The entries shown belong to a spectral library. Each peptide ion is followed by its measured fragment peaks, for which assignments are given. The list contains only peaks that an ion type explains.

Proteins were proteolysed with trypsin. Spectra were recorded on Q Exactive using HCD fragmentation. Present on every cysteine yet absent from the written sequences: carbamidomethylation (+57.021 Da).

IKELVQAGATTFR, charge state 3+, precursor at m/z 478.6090
101.0714(37%)[Q immonium] 102.0554(21%)[E immonium] 120.0810(85%)[F immonium] 175.1190(63%)[y1] 423.2352(30%)[y3] 524.2826(65%)[y4] 595.3191(35%)[y5] 652.3405(100%)[y6] 723.3795(76%)[y7]
Confidence: 0.99

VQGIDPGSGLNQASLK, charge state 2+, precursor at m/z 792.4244
129.1022(5%)[y1-H2O] 130.0861(3%)[y1-NH3] 147.1127(4%)[y1] 200.1391(5%)[a2] 211.1077(15%)[b2-NH3] 228.1342(48%)[b2] 285.1555(38%)[b3] 299.1715(4%)[internal QGI] 347.2283(5%)[y3] 370.2449(15%)[a4]
398.2402(9%)[b4] 414.1977(9%)[internal QGID] 496.2442(3%)[b5-NH3] 513.2665(20%)[b5] 536.2935(20%)[y11²⁺] 593.8022(6%)[y12²⁺] 660.3725(5%)[y6] 742.8930(4%)[y15²⁺] 830.4711(8%)[y8] 917.5082(4%)[y9]
974.5305(7%)[y10] 1053.5697(4%)[y11-H2O] 1071.5792(100%)[y11] 1186.6063(34%)[y12] 1299.6974(4%)[y13] 1356.7108(26%)[y14]
Confidence: 0.99

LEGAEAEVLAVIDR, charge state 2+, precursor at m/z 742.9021
129.0660(14%)[internal GA] 175.1190(50%)[y1] 201.0868(14%)[internal AE] 215.1389(84%)[a2] 243.1336(68%)[b2] 258.1083(42%)[internal EGA] 290.1451(15%)[y2] 300.1554(57%)[b3] 343.1979(22%)[a4] 371.1923(25%)[b4]
387.1501(13%)[internal EGAE] 403.2308(33%)[y3] 472.2401(11%)[a5] 500.2345(16%)[b5] 502.2980(35%)[y4] 573.3354(70%)[y5] 686.4194(80%)[y6] 700.3136(10%)[b7] 785.4873(73%)[y7] 914.5297(79%)[y8]
985.5674(100%)[y9] 1114.6083(64%)[y10] 1185.6525(11%)[y11] 1242.6681(90%)[y12]
Confidence: 0.99

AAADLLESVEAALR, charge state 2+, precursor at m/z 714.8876
115.0869(17%)[a2] 143.0814(42%)[b2] 175.1189(16%)[y1] 214.1186(11%)[b3] 258.1071(13%)[internal AAD] 300.1546(19%)[internal ADL] 329.1458(34%)[b4] 359.2369(14%)[y3] 371.1899(20%)[internal AADL] 414.2341(22%)[a5]
430.2780(17%)[y4] 442.2273(30%)[b5] 555.3131(12%)[b6] 559.3199(25%)[y5] 658.3879(19%)[y6] 745.4192(59%)[y7] 874.4622(100%)[y8] 987.5466(73%)[y9] 1100.6287(16%)[y10] 1215.6593(12%)[y11]
Confidence: 0.99

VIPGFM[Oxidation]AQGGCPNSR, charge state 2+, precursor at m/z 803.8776
155.0813(3%)[internal PG] 175.1188(2%)[y1] 185.1647(8%)[a2] 213.1600(2%)[b2] 262.1513(1%)[y2] 302.1505(3%)[internal PGF] 449.1844(4%)[internal PGFM[Oxidation]] 456.2225(2%)[y4-NH3] 473.2465(7%)[y4] 520.2222(2%)[internal PGFM[Oxidation]A]
620.7617(2%)[y11²⁺] 633.2759(1%)[y5] 648.2793(3%)[internal PGFM[Oxidation]AQ] 665.8011(22%)[y13-CH4SO²⁺] 688.7990(2%)[y13-H2O²⁺] 689.2866(5%)[y13-NH3²⁺] 697.8002(100%)[y13²⁺] 747.3193(11%)[y7] 754.3411(1%)[y14²⁺] 754.8472(1%)[y14²⁺ M+1]
858.3550(1%)[y8-NH3] 875.3777(6%)[y8] 946.4147(7%)[y9] 1029.4532(1%)[y10-CH4SO] 1093.4497(3%)[y10] 1297.5391(2%)[y12] 1330.5988(3%)[y13-CH4SO] 1394.5942(7%)[y13]
Confidence: 0.99

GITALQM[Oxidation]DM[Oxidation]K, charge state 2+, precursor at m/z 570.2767
84.0450(21%)[Q-NH3 immonium] 84.0815(19%)[K-NH3 immonium] 86.0971(43%)[L/I immonium] 101.0715(37%)[Q immonium] 129.1024(50%)[y1-H2O] 143.1179(100%)[a2] 147.1131(15%)[y1] 171.1127(43%)[b2] 254.1492(21%)[b3-H2O] 272.1591(15%)[b3]
294.1483(12%)[y2] 325.1872(20%)[b4-H2O] 556.2090(12%)[y4] 684.2678(17%)[y5] 733.3530(12%)[y6-CH4SO] 797.3503(21%)[y6] 868.3845(14%)[y7] 905.4421(11%)[y8-CH4SO] 969.4316(13%)[y8]
Confidence: 0.99